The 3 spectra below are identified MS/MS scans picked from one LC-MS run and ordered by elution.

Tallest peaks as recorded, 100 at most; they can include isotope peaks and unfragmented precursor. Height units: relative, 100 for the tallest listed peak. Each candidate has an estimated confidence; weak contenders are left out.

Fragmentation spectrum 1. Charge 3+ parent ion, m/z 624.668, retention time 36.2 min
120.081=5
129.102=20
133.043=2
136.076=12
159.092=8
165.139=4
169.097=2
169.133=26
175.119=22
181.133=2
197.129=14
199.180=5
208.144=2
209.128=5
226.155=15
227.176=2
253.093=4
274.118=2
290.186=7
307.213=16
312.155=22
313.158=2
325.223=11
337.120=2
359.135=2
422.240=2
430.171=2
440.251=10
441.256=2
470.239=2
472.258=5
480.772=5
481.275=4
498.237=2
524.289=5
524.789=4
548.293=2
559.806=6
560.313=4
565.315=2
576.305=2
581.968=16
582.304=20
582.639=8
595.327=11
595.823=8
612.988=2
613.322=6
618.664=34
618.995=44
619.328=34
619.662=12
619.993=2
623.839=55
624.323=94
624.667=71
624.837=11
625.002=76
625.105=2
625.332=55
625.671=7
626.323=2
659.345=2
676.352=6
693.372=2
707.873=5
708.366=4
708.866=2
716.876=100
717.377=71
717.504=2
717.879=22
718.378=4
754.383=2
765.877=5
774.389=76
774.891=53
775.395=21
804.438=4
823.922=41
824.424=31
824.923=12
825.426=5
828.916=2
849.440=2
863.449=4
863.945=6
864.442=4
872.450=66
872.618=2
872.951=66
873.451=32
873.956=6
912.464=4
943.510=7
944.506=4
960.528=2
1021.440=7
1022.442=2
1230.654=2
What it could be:
  KPVDWGAASPAVQSFRR 0.99
Annotated peaks:
| m/z | ion |
|---|---|
| 175.119 | y1 +R |
| 565.315 | y4 +SFR |
| 693.372 | y5 +Q |
| 960.528 | y8 +PAV |
| 480.772 | y8^2 |
| 524.289 | y9^2 +S |
| 559.806 | y10^2 +A |
| 595.327 | y11^2 +A |
| 716.876 | y13^2 +WG |
| 774.389 | y14^2 +D |
| 823.922 | y15^2 +V |
| 872.450 | y16^2 +P |
| 581.968 | y16^3 |
| 226.155 | b2 +KP |
| 325.223 | b3 +V |
| 440.251 | b4 +D |
| 626.323 | b5 +W |
| 754.383 | b7 +GA |
| 912.464 | b9 +AS |
| 849.440 | b16^2 |
| 548.293 | y4-NH3 |
| 676.352 | y5-NH3 |
| 943.510 | y8-NH3 |
| 472.258 | y8-NH3^2 |
| 707.873 | y13-H2O^2 |
| 708.366 | y13-NH3^2 |
| 765.877 | y14-NH3^2 |
| 863.449 | y16-H2O^2 |
| 863.945 | y16-NH3^2 |
| 208.144 | b2-H2O |
| 209.128 | b2-NH3 |
| 307.213 | b3-H2O |
| 422.240 | b4-H2O |
| 618.664 | prec-H2O^3 |
| 618.995 | prec-NH3^3 |
| 624.667 | prec^3 |
| 169.097 | int PA |
| 169.133 | int PV-CO |
| 197.129 | int PV |
| 312.155 | int PVD |
| 359.135 | int DWG |
| 430.171 | int DWGA |
| 498.237 | int PVDW |
| 120.081 | immonium F |
| 159.092 | immonium W |
| 313.158 | int PVD+i |
| 441.256 | b4+i |
| 481.275 | y8^2+i |
| 524.789 | y9^2+i |
| 560.313 | y10^2+i |
| 582.304 | y16^3+i |
| 582.639 | y16^3+2i |
| 595.823 | y11^2+i |
| 619.328 | prec-NH3^3+i |
| 619.662 | prec-NH3^3+2i |
| 619.993 | prec-NH3^3+3i |
| 625.002 | prec^3+i |
| 625.332 | prec^3+2i |
| 625.671 | prec^3+3i |
| 708.866 | y13-NH3^2+i |
| 717.377 | y13^2+i |
| 717.879 | y13^2+2i |
| 718.378 | y13^2+3i |
| 774.891 | y14^2+i |
| 775.395 | y14^2+2i |
| 824.424 | y15^2+i |
| 824.923 | y15^2+2i |
| 825.426 | y15^2+3i |
| 864.442 | y16-NH3^2+i |
| 872.951 | y16^2+i |
| 873.451 | y16^2+2i |
| 873.956 | y16^2+3i |
| 944.506 | y8-NH3+i |

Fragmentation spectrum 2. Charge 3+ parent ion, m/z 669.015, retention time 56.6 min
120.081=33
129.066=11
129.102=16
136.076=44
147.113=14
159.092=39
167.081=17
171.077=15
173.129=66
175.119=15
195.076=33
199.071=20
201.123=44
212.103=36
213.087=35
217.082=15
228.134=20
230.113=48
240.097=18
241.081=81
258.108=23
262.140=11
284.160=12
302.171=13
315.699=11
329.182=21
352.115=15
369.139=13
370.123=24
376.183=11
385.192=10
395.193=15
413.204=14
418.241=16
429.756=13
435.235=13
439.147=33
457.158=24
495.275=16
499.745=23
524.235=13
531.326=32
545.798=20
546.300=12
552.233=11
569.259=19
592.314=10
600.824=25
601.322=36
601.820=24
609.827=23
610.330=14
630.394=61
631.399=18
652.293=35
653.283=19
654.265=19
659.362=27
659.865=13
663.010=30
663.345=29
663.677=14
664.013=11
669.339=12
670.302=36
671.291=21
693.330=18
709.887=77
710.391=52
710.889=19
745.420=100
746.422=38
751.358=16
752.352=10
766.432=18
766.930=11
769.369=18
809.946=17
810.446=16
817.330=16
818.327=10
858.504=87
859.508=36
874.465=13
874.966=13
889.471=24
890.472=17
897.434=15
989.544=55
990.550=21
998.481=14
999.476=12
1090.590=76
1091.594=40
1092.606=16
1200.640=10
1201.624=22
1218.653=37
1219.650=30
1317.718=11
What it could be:
  QEESITVQTMIDVLRDK 0.99
Annotated peaks:
| m/z | ion |
|---|---|
| 147.113 | y1 +K |
| 262.140 | y2 +D |
| 418.241 | y3 +R |
| 531.326 | y4 +L |
| 630.394 | y5 +V |
| 315.699 | y5^2 |
| 745.420 | y6 +D |
| 858.504 | y7 +I |
| 429.756 | y7^2 |
| 989.544 | y8 +M |
| 495.275 | y8^2 |
| 1090.590 | y9 +T |
| 545.798 | y9^2 |
| 1218.653 | y10 +Q |
| 609.827 | y10^2 |
| 1317.718 | y11 +V |
| 659.362 | y11^2 |
| 709.887 | y12^2 +T |
| 766.432 | y13^2 +I |
| 809.946 | y14^2 +S |
| 874.465 | y15^2 +E |
| 258.108 | b2 +QE |
| 129.102 | y1-H2O |
| 1200.640 | y10-H2O |
| 1201.624 | y10-NH3 |
| 600.824 | y10-H2O^2 |
| 601.322 | y10-NH3^2 |
| 240.097 | b2-H2O |
| 241.081 | b2-NH3 |
| 369.139 | b3-H2O |
| 370.123 | b3-NH3 |
| 457.158 | b4-NH3 |
| 569.259 | b5-H2O |
| 671.291 | b6-NH3 |
| 769.369 | b7-H2O |
| 897.434 | b8-H2O |
| 998.481 | b9-H2O |
| 230.113 | a2 |
| 663.010 | prec-H2O^3 |
| 173.129 | int SI-CO |
| 199.071 | int ES-H2O |
| 201.123 | int SI |
| 217.082 | int ES |
| 228.134 | int VQ |
| 284.160 | int SIT-H2O |
| 302.171 | int SIT |
| 329.182 | int TVQ |
| 546.300 | y9^2+i |
| 601.820 | y10-NH3^2+i |
| 610.330 | y10^2+i |
| 631.399 | y5+i |
| 659.865 | y11^2+i |
| 663.345 | prec-H2O^3+i |
| 663.677 | prec-H2O^3+2i |
| 664.013 | prec-H2O^3+3i |
| 710.391 | y12^2+i |
| 710.889 | y12^2+2i |
| 746.422 | y6+i |
| 766.930 | y13^2+i |
| 810.446 | y14^2+i |
| 859.508 | y7+i |
| 874.966 | y15^2+i |
| 990.550 | y8+i |
| 999.476 | b9-H2O+i |
| 1091.594 | y9+i |
| 1092.606 | y9+2i |
| 1219.650 | y10+i |

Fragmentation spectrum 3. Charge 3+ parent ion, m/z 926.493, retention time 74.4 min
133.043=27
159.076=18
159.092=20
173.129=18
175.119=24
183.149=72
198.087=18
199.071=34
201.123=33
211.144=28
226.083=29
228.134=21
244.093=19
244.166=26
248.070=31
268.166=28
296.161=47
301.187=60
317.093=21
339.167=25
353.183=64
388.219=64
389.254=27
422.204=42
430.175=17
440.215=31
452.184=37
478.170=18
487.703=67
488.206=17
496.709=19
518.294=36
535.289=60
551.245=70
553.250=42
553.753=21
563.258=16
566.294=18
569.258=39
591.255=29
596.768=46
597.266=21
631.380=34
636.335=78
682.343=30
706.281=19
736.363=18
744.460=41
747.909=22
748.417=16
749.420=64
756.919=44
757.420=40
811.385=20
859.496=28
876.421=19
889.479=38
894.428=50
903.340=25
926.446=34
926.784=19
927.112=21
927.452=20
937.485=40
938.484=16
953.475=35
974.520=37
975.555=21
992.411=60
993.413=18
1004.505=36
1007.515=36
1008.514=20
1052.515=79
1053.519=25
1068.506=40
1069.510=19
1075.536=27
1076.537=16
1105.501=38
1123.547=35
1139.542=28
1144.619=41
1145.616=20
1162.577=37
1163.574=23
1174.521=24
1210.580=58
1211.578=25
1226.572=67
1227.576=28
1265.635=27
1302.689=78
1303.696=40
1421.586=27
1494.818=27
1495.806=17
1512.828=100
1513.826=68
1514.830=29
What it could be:
  (pyro)-QLAGSELEQLNVPIGTGLDDILETIR 0.99
Annotated peaks:
| m/z | ion |
|---|---|
| 175.119 | y1 +R |
| 389.254 | y3 +TI |
| 518.294 | y4 +E |
| 631.380 | y5 +L |
| 744.460 | y6 +I |
| 859.496 | y7 +D |
| 974.520 | y8 +D |
| 1144.619 | y10 +GL |
| 1302.689 | y12 +GT |
| 1512.828 | y14 +PI |
| 756.919 | y14^2 |
| 889.479 | y25^3 |
| 296.161 | b3 +(pyro)-QLA |
| 353.183 | b4 +G |
| 440.215 | b5 +S |
| 569.258 | b6 +E |
| 682.343 | b7 +L |
| 811.385 | b8 +E |
| 1052.515 | b10 +QL |
| 1265.635 | b12 +NV |
| 1494.818 | y14-H2O |
| 747.909 | y14-H2O^2 |
| 422.204 | b5-H2O |
| 551.245 | b6-H2O |
| 268.166 | a3 |
| 748.417 | y14-H2O^2+i |
| 757.420 | y14^2+i |
| 1053.519 | b10+i |
| 1145.616 | y10+i |
| 1303.696 | y12+i |
| 1513.826 | y14+i |
| 1514.830 | y14+2i |

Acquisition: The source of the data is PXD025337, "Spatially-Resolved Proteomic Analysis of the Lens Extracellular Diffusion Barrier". Organism: Bos taurus. Experimental condition: material: lens cortex (laser capture microdissected). Protease used: trypsin. Acquisition details: instrument Q Exactive Plus, fragmentation HCD.